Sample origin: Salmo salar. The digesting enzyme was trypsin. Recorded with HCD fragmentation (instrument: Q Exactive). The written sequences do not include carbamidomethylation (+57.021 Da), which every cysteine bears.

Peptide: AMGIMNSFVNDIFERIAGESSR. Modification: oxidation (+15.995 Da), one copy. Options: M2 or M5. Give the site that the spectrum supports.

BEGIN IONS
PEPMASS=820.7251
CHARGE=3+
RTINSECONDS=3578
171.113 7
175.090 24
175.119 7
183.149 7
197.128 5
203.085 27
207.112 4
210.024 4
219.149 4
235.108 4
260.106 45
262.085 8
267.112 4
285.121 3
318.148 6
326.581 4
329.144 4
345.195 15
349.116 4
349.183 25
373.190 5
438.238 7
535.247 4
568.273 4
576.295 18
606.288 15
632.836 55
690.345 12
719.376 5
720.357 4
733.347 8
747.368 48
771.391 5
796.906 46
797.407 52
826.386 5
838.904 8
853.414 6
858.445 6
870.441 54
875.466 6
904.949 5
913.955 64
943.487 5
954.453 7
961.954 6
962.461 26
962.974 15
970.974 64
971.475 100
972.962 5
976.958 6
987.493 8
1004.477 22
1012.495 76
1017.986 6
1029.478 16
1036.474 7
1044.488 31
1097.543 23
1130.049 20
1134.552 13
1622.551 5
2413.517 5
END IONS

Modification site M5, peptide AMGIM[Oxidation]NSFVNDIFERIAGESSR. Looking at b2 at 203.085, b3 at 260.106 and y18(2+) at 1044.488, the match is with M5, not with M2.

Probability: 99%
Assignments:
y17(2+) 13C 971.475
y18-CH4SO(2+) 1012.495
y17(2+) 970.974
y16(2+) 913.955
y11(2+) 632.836
y15(2+) 870.441
y14(2+) 13C 797.407
y13(2+) 747.368
y14(2+) 796.906
b3 260.106
y18(2+) 1044.488
b2 203.085
y17-NH3(2+) 962.461
y3 349.183
a2 175.090
y10(2+) 576.295
a4 345.195
y6 606.288
y10-NH3 1134.552
y12(2+) 690.345
M[Oxidation]N internal 262.085
y9-NH3 987.493
GI internal 171.113
y8(2+) 438.238
b17-H2O(2+) 954.453
y1 175.119
y8 875.466
y8-NH3 858.445
GIM[Oxidation] internal 318.148
y16-H2O(2+) 904.949
b4 373.190
y7 719.376
y5 535.247
M[Oxidation]NS internal 349.116
SF-CO internal 207.112
SF internal 235.108
VND internal 329.144